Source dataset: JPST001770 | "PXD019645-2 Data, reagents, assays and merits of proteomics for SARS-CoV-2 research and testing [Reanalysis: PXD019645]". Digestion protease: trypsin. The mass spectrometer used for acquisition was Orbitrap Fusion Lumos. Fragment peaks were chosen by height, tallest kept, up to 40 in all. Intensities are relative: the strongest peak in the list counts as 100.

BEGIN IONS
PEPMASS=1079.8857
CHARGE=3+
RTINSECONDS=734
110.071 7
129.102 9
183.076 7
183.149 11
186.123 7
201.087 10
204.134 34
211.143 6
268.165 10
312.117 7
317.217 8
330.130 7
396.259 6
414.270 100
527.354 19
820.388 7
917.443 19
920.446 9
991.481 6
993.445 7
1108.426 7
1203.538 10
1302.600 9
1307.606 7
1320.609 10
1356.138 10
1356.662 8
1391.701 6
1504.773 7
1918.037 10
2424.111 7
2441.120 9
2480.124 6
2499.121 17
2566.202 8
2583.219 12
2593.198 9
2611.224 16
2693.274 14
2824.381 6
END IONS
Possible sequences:
* EAEAGPAETHDLVGPELTSGHNTQGLVLPLGK, probability 0.90
Mods: none | Calculated mass: 3236.6313 Da | Mass error: +1.2 ppm | Cleavages seen: 8 of 31 | Order not shown by the fragments: E1-A2, A4-V13, G14-G25, L26-V27, G31-K32
What each peak is: {"110.071": "imm. H", "129.102": "y1-H2O", "183.076": "b2-H2O", "183.149": "internal-LP-CO", "186.123": "y2-H2O", "201.087": "b2", "204.134": "y2", "211.143": "internal-LP", "268.165": "internal-PLG", "312.117": "b3-H2O", "317.217": "y3", "330.130": "b3", "396.259": "y4-H2O", "414.270": "y4", "527.354": "y5", "1203.538": "b12-H2O", "1302.600": "b13-H2O", "1320.609": "b13", "1356.138": "b27²⁺", "1918.037": "y19", "2424.111": "b24-H2O", "2499.121": "b25", "2693.274": "b27-H2O", "2824.381": "b28"}